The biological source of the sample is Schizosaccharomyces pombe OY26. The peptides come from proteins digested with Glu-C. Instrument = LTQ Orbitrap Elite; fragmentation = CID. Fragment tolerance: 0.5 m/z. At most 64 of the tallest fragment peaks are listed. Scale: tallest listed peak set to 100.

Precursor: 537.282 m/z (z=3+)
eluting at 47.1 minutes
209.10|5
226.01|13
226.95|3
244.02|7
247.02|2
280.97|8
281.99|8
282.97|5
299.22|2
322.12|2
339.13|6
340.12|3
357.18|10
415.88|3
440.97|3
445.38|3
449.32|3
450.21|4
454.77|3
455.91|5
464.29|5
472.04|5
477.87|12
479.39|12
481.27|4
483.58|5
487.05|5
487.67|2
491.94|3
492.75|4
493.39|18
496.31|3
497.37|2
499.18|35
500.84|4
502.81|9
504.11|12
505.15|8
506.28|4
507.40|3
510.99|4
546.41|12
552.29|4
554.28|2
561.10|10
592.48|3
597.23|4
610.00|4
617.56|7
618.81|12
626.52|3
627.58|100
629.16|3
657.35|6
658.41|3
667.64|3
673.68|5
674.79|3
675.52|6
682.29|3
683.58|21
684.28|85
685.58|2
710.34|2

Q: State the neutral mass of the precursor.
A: Mass (neutral) 1608.824 Da, computed as (m/z − 1.00728) × 3.

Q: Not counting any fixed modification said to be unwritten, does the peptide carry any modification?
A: No.

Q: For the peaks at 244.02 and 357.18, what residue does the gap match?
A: Gap: 113.16 | Match: leucine or isoleucine (L/I) | Residue mass: 113.08

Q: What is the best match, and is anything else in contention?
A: DKIYYNRPGKQLD
Est. probability: 0.99

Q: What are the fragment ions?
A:
| m/z | ion |
|---|---|
| 627.58 | y10^2 |
| 684.28 | y11^2 |
| 499.18 | y12^3 |
| 226.01 | b2-18 |
| 357.18 | b3 |
| 280.97 | y5^2 |
| 244.02 | b2 |
| 657.35 | y6 |
| 658.41 | y6+i |
| 247.02 | y2 |

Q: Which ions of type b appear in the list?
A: b2 and b3.

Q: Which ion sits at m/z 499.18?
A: m/z 499.18 represents y12^3, namely the last 12 residues (KIYYNRPGKQLD), charge 3+.

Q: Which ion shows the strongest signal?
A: The signal at m/z 627.58 is annotated y10^2: the last 10 residues (YYNRPGKQLD), charge 2+.

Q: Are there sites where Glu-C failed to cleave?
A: Zero missed sites.